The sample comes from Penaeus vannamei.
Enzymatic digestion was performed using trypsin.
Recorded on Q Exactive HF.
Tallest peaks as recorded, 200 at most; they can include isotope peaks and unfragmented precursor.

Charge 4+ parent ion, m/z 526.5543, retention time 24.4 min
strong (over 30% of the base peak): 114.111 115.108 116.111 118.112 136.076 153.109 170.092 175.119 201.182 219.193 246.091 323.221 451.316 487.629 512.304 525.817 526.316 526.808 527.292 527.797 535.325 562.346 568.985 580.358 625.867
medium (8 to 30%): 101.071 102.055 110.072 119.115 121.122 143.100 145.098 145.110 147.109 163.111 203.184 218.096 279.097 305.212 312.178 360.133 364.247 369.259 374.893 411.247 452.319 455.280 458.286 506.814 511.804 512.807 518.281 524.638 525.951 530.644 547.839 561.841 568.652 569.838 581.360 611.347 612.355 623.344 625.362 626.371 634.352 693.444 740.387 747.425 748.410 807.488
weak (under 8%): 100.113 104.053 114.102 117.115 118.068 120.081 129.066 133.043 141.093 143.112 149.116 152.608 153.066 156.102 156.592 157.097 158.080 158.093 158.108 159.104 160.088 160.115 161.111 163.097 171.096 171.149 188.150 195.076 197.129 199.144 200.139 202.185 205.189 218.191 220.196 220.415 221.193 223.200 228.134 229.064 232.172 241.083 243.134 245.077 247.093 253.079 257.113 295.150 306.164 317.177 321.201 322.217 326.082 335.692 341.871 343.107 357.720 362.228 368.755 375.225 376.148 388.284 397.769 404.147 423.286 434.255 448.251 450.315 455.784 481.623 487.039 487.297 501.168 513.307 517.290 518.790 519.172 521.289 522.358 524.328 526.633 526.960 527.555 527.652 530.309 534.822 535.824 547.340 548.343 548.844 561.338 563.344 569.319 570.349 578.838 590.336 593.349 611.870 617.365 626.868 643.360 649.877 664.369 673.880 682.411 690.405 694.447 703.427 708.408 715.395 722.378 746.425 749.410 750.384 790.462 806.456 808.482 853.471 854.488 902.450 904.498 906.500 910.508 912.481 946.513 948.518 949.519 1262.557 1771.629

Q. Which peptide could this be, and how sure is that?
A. (itraq8)-K(itraq8)GDNVQLEC(cam)K(itraq8)
P(correct): 99%
Lower-ranked matches: none in contention

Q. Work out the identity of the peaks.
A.
  101.071 Imm-Q
  102.055 Imm-E
  114.102 reporter ion
  114.111 reporter ion
  115.108 reporter ion
  116.111 reporter ion
  117.115 reporter ion
  118.112 reporter ion
  119.115 reporter ion
  121.122 reporter ion
  133.043 Imm-C(cam)
  305.212 cleaved tag
  369.259 b1^2+
  397.769 b2^2+
  451.316 y1
  452.319 y1 13C
  455.280 b3^2+
  455.784 b3^2+ 13C
  512.304 b4^2+
  512.807 b4^2+ 13C
  513.307 b4^2+ 13C2
  561.841 b5^2+
  562.346 b5^2+ 13C
  611.347 y2
  612.355 y2 13C
  625.867 b6^2+
  626.371 b6^2+ 13C
  626.868 b6^2+ 13C2
  682.411 b7^2+
  722.378 y3-H2O
  740.387 y3
  853.471 y4

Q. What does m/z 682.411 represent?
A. m/z 682.411 is assigned as b7^2+, that is, the first 7 residues (KGDNVQL), charge 2+.